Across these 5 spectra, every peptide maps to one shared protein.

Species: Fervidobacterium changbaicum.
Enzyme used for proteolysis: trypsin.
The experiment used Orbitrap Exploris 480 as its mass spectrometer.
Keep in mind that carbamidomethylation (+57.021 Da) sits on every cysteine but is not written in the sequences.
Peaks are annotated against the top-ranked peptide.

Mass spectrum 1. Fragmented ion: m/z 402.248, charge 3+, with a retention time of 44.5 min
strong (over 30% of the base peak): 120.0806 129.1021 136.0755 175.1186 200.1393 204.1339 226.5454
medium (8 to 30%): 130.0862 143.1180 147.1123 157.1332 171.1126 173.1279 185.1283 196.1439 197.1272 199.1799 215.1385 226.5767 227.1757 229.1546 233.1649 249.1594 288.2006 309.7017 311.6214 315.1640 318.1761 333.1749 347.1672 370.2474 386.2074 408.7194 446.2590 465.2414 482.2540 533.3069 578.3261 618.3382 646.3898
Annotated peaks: 129.1021 [y1-H2O+] | 130.0862 [y1-NH3+] | 136.0755 [imm. Y] | 147.1123 [y1+] | 204.1339 [y2+] | 249.1594 [a2+] | 315.1640 [y3-H2O+] | 333.1749 [y3+] | 446.2590 [y4+] | 533.3069 [b4+] | 646.3898 [b5+]
Best hit: YLKQLIIEGK
Certainty: very strong, 99%

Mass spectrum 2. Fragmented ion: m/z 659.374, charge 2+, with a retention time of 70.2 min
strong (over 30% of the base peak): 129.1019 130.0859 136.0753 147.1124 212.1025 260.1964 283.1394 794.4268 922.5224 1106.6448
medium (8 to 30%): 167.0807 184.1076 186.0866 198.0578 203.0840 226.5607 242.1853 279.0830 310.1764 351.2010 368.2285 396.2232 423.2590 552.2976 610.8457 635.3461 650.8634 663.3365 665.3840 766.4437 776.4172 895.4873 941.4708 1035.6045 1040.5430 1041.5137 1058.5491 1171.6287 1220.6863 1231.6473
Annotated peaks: 129.1019 [y1-H2O+] | 130.0859 [y1-NH3+] | 136.0753 [imm. Y] | 147.1124 [y1+] | 184.1076 [a2+] | 186.0866 [int. NA] | 212.1025 [b2+] | 242.1853 [y2-H2O+] | 260.1964 [y2+] | 283.1394 [b3+] | 368.2285 [a4+] | 396.2232 [b4+] | 423.2590 [y3+] | 552.2976 [y4+] | 610.8457 [y10++] | 635.3461 [b6-H2O+] | 650.8634 [prec-NH3++] | 665.3840 [y5+] | 766.4437 [b7+] | 776.4172 [y6-H2O+] | 794.4268 [y6+] | 895.4873 [b8+] | 922.5224 [y7+] | 1035.6045 [y8+] | 1040.5430 [b9-H2O+] | 1041.5137 [b9-NH3+] | 1058.5491 [b9+] | 1106.6448 [y9+] | 1171.6287 [b10+] | 1220.6863 [y10+]
Best hit: PNALKELEYLK
Certainty: very strong, 99%

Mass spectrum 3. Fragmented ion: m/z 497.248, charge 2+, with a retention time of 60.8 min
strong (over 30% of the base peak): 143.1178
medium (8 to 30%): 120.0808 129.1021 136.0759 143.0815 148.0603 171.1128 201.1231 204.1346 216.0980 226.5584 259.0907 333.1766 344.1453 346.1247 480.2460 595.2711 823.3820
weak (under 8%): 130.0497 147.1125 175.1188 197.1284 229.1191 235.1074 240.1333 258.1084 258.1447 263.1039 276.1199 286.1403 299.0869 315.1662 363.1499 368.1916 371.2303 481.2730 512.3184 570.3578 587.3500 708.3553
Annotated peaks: 120.0808 [imm. F] | 129.1021 [y1-H2O+] | 143.1178 [a2+] | 147.1125 [y1+] | 171.1128 [b2+] | 201.1231 [int. ID-CO] | 204.1346 [y2+] | 229.1191 [int. ID] | 235.1074 [int. DF-CO] | 258.1447 [a3+] | 263.1039 [int. DF] | 286.1403 [b3+] | 315.1662 [y3-H2O+] | 333.1766 [y3+] | 344.1453 [int. DID] | 480.2460 [y4+] | 595.2711 [y5+] | 708.3553 [y6+] | 823.3820 [y7+]
Best hit: GIDIDFEGK
Certainty: very strong, 99%

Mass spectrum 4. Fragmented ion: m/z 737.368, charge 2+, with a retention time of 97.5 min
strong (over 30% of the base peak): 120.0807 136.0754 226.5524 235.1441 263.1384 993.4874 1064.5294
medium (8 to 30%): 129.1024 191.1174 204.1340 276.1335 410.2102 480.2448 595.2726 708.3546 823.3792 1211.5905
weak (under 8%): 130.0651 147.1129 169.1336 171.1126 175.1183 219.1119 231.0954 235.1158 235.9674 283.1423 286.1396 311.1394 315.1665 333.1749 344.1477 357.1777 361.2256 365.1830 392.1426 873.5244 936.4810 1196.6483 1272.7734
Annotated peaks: 120.0807 [imm. F] | 129.1024 [y1-H2O+] | 136.0754 [imm. Y] | 147.1129 [y1+] | 171.1126 [int. GI] | 191.1174 [int. FA-CO] | 204.1340 [y2+] | 219.1119 [int. FA] | 235.1441 [a2+] | 263.1384 [b2+] | 276.1335 [int. FAG] | 283.1423 [int. YF-CO] | 286.1396 [int. GID] | 311.1394 [int. YF] | 315.1665 [y3-H2O+] | 333.1749 [y3+] | 344.1477 [int. DID] | 357.1777 [int. AGID] | 392.1426 [int. DFE] | 410.2102 [b3+] | 480.2448 [y4+] | 595.2726 [y5+] | 708.3546 [y6+] | 823.3792 [y7+] | 993.4874 [y9+] | 1064.5294 [y10+] | 1211.5905 [y11+]
Best hit: VYFAGIDIDFEGK
Certainty: very strong, 99%

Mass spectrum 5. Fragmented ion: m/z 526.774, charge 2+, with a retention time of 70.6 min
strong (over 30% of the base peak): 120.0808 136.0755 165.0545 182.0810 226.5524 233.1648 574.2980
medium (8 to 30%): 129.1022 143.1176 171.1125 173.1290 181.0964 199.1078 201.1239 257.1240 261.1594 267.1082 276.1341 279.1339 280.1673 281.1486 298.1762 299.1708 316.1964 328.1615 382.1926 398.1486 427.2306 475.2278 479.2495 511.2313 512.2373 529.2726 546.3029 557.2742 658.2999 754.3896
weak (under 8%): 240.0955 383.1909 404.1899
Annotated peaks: 120.0808 [imm. F] | 136.0755 [imm. Y] | 143.1176 [a2+] | 171.1125 [b2+] | 173.1290 [int. TV-CO] | 181.0964 [int. PT-H2O] | 182.0810 [y1+] | 199.1078 [int. PT] | 201.1239 [int. TV] | 257.1240 [int. QQ] | 276.1341 [int. QF] | 280.1673 [int. PTV-H2O] | 281.1486 [y2+] | 298.1762 [int. PTV] | 299.1708 [b3+] | 328.1615 [int. AQQ] | 382.1926 [y3+] | 404.1899 [int. QQF] | 427.2306 [b4+] | 475.2278 [int. AQQF] | 479.2495 [y4+] | 546.3029 [a5+] | 557.2742 [b5-NH3+] | 574.2980 [b5+]
Best hit: VAQQFPTVY
Certainty: very strong, 99%

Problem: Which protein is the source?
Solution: BMP family ABC transporter substrate-binding protein (CBS1_08005, A0ABX5QT34).

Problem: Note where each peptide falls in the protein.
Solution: VAQQFPTVY (100-108), VYFAGIDIDFEGK (107-119), GIDIDFEGK (111-119), PNALKELEYLK (328-338), YLKQLIIEGK (336-345).

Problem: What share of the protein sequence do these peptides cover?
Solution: The sequence coverage is 38 of 367 residues, equal to 10%.